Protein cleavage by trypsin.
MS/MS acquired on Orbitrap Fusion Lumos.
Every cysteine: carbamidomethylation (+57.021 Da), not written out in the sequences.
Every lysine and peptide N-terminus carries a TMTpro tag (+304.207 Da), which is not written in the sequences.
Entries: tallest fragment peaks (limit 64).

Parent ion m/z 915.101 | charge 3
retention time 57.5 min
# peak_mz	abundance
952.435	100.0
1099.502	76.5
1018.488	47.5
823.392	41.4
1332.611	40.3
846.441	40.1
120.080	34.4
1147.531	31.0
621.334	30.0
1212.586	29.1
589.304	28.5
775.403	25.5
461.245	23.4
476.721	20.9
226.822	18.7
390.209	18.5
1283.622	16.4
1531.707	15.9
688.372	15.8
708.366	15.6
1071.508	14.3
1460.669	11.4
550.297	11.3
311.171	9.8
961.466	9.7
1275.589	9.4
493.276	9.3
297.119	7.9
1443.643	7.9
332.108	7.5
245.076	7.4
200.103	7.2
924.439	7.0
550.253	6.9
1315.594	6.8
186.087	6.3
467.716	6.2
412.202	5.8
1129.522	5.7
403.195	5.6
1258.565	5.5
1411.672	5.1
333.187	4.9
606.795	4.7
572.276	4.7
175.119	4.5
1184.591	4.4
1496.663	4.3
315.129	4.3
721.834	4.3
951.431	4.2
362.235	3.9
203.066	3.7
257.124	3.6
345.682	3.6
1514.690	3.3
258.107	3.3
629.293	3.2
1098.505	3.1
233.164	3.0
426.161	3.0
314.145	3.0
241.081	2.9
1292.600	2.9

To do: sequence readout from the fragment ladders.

A neutral mass of 2742.281 Da follows from the precursor at m/z 915.101 with charge 3+.

y ions in order from the C-terminus, measured from water plus a proton (19.018):
y1 175.119: +156.101 = R
y3 333.187: +158.068 = a mass that would fit A + S, or G + T
y4 390.209: +57.022 = G
y5 461.245: +71.036 = A
y6 589.304: +128.059 = Q
y7 688.372: +99.068 = V
y8 775.403: +87.031 = S
y9 846.441: +71.038 = A
y10 961.466: +115.025 = D
y11 1018.488: +57.022 = G
y12 1147.531: +129.043 = E
y13 1275.589: +128.058 = Q
y14 1332.611: +57.022 = G
y15 1460.669: +128.058 = Q
y16 1531.707: +71.038 = A
MH+ - last y ion: 1211.58 = residues not identified by this step

The b series is read from the N-terminus and starts from a proton (1.007):
b1 362.235: +361.228 = G with the terminal +304.21
b2 493.276: +131.041 = M
b3 550.297: +57.021 = G
b4 621.334: +71.037 = A
b5 708.366: +87.032 = S
b6 823.392: +115.026 = D
b7 952.435: +129.043 = E
b8 1099.502: +147.067 = F
b9 1212.586: +113.084 = L/I
b10 1283.622: +71.036 = A
b11 1411.672: +128.050 = Q

The steps fix GMGASDEFLAQGQEGDASVQAG<158.068>R, where a mass stands for residues that they leave open. I and L are not distinguished.

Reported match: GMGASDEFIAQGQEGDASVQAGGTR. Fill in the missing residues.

GT weighs 158.069, for the gap of 158.068.
Whole peptide: calculated 2742.284 Da, measured 2742.281.

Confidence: 99%
Peak assignments: b7 (952.44), b8 (1099.50), y11 (1018.49), b6 (823.39), y14 (1332.61), y9 (846.44), immonium F (120.08), y12 (1147.53), b4 (621.33), b9 (1212.59), y6 (589.30), y8 (775.40), y5 (461.25), y4 (390.21), b10 (1283.62), y16 (1531.71), y7 (688.37), b5 (708.37), a8 (1071.51), y15 (1460.67), b3 (550.30), y10 (961.47), y13 (1275.59), b2 (493.28), internal-GQE-H2O (297.12), y15-NH3 (1443.64), internal-SDE (332.11), internal-DE (245.08), internal-AQ (200.10), a7 (924.44), y14-NH3 (1315.59), internal-QG (186.09), y12-H2O (1129.52), y13-NH3 (1258.57), b11 (1411.67), y3 (333.19), y6-NH3 (572.28), y1 (175.12), a9 (1184.59), internal-GQE (315.13), y15-H2O²⁺ (721.83), b1 (362.24), internal-SD (203.07), internal-AQG (257.12), y16-NH3 (1514.69), internal-QE (258.11), y13-H2O²⁺ (629.29), internal-QGQ (314.15)